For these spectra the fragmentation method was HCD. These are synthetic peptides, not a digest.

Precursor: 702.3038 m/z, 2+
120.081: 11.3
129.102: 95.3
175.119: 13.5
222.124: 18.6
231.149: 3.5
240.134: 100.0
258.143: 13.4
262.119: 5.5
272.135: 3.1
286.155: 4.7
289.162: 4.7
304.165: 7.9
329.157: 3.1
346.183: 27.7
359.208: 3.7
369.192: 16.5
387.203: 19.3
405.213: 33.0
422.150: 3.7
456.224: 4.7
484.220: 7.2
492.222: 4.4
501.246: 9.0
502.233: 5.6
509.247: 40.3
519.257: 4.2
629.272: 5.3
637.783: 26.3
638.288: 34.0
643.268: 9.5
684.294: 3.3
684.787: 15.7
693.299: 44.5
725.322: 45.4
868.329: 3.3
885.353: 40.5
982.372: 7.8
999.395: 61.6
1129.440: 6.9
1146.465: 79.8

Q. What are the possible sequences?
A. EKFNC(+57.02)SEYGNR (very high, 99%)

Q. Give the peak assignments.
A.
| m/z | ion |
|---|---|
| 175.119 | y1+ |
| 289.162 | y2+ |
| 346.183 | y3+ |
| 509.247 | y4+ |
| 638.288 | y5+ |
| 725.322 | y6+ |
| 885.353 | y7+ |
| 999.395 | y8+ |
| 1146.465 | y9+ |
| 637.783 | y10++ |
| 258.143 | b2+ |
| 405.213 | b3+ |
| 519.257 | b4+ |
| 272.135 | y2-NH3+ |
| 329.157 | y3-NH3+ |
| 492.222 | y4-NH3+ |
| 868.329 | y7-NH3+ |
| 982.372 | y8-NH3+ |
| 1129.440 | y9-NH3+ |
| 629.272 | y10-NH3++ |
| 240.134 | b2-H2O+ |
| 387.203 | b3-H2O+ |
| 501.246 | b4-H2O+ |
| 502.233 | b4-NH3+ |
| 693.299 | prec-H2O++ |
| 262.119 | internal-FN |
| 422.150 | internal-FNC(+57.02) |
| 120.081 | immonium F |

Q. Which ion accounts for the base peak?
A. It is b2-H2O+ at m/z 240.134: the first 2 residues (EK), charge 1+ after loss of water.